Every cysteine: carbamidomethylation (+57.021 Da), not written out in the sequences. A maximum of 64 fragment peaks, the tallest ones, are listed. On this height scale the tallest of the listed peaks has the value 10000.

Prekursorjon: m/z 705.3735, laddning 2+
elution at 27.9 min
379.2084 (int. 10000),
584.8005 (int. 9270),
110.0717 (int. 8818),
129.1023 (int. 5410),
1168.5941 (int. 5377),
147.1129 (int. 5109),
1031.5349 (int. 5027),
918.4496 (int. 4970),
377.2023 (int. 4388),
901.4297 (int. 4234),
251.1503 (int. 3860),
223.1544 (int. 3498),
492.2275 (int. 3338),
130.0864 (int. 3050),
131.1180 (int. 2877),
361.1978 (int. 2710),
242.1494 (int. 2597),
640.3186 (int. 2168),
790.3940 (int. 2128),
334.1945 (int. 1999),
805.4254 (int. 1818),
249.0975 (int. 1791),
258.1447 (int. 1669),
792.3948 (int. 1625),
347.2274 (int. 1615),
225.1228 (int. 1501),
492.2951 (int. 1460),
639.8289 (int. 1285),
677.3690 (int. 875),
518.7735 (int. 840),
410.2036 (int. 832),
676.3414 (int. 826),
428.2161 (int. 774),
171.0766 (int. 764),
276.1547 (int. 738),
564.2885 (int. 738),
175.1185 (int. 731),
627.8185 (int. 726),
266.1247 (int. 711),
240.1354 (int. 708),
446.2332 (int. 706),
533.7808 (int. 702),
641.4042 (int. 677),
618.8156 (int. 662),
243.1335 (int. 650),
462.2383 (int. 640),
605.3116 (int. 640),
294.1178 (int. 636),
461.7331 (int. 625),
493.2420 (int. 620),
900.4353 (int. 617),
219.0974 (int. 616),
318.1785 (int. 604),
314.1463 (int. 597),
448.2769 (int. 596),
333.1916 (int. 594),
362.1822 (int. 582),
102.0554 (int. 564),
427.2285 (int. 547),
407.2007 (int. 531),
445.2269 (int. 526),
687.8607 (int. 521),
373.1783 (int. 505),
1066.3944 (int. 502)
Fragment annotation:
* 147.1129 = y1 +K
* 276.1547 = y2 +E
* 377.2023 = y3 +T
* 492.2275 = y4 +D
* 605.3116 = y5 +I
* 790.3940 = y7 +NA
* 918.4496 = y8 +Q
* 1031.5349 = y9 +I
* 1168.5941 = y10 +H
* 584.8005 = y10++
* 242.1494 = b2 +IQ
* 379.2084 = b3 +H
* 492.2951 = b4 +I
* 805.4254 = b7 +QNA
* 129.1023 = y1-H2O
* 130.0864 = y1-NH3
* 258.1447 = y2-H2O
* 900.4353 = y8-H2O
* 901.4297 = y8-NH3
* 639.8289 = y11-H2O++
* 640.3186 = y11-NH3++
* 225.1228 = b2-NH3
* 361.1978 = b3-H2O
* 362.1822 = b3-NH3
* 223.1544 = int(HI-CO)
* 251.1503 = int(HI)
* 266.1247 = int(QH)
* 314.1463 = int(QNA)
* 427.2285 = int(IQNA)
* 102.0554 = Imm-E
* 110.0717 = Imm-H
Possible identities:
1) IQHIQNAIDTEK [0.99]
Modified residues: none
Chemical formula: C60H100N18O21
Precursor mass error: +1.0 ppm
Cleavages seen: 9 of 11
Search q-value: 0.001
Source protein: ATP synthase peripheral stalk subunit b, mitochondrial (ATP5PB, P24539)
Position in protein: 143-154
Protein's organism: Homo sapiens
Measured neutral mass: 1408.732 Da
Termini: one end was not made by the enzyme
Order not fixed by the main ion series: I1-Q2, N6-A7

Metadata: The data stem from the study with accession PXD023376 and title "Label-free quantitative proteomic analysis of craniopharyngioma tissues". The sample analysed here came from Homo sapiens. Label-free proteomic comparison of the two craniopharyngioma subtypes, adamantinomatous (ACP) and papillary (PCP), using frozen tumor tissue. Six ACP and six PCP tumors were each analysed by single-run LC-MS/MS to find subtype-associated protein changes. Frozen tumor tissue digested with trypsin; label-free nanoLC-MS/MS on Ultimate 3000 RSLC with EASY-Spray C18 50 cm column coupled to Q Exactive Plus, data-dependent top-15 HCD acquisition. Recorded for this sample: material: tumor tissue; clinical group: papillary craniopharyngioma. Digested with trypsin. MS2 spectra: HCD, acquired on Q Exactive Plus.